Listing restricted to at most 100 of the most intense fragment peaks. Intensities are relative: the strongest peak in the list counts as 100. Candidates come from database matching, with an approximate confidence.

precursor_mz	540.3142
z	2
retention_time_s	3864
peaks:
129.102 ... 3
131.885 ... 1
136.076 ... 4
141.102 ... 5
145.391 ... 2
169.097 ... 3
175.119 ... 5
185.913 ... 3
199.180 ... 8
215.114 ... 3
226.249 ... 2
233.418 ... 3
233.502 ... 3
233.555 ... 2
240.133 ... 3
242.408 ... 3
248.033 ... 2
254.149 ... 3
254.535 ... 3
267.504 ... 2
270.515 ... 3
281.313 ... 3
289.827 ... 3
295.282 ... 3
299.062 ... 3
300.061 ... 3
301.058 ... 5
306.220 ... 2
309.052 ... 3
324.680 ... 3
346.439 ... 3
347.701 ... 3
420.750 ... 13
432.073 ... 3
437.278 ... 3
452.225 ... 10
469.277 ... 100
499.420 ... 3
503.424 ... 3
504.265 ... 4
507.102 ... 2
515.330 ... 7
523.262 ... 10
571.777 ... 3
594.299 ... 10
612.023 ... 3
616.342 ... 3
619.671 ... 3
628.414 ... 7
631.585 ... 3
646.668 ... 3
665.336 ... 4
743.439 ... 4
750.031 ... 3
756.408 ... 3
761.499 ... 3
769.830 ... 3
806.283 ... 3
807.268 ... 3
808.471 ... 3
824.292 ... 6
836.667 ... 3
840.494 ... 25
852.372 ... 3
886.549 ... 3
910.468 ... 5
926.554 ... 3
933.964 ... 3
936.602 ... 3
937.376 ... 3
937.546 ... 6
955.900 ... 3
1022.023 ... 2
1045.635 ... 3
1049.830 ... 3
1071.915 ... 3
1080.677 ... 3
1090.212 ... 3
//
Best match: AAPPDLAVVAR
Estimated confidence: almost certain
Mods: none; Error: +0.3 ppm; Protein: SAM-dependent MTase RsmB/NOP-type domain-containing protein (CHLRE_06g273413v5, A0A2K3DNJ8); Protein's organism: Chlamydomonas reinhardtii; Order not shown by the fragments: A7-A10
Fragment annotation:
y1: 175.119
y5: 515.330
y6: 628.414
y7: 743.439
y8: 840.494
y8++: 420.750
y9: 937.546
y9++: 469.277
b3: 240.133
internal AP-CO: 141.102
internal AP: 169.097

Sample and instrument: The sample was prepared from Chlamydomonas reinhardtii. Enzyme used for proteolysis: trypsin. For these measurements the instrument was Orbitrap Fusion.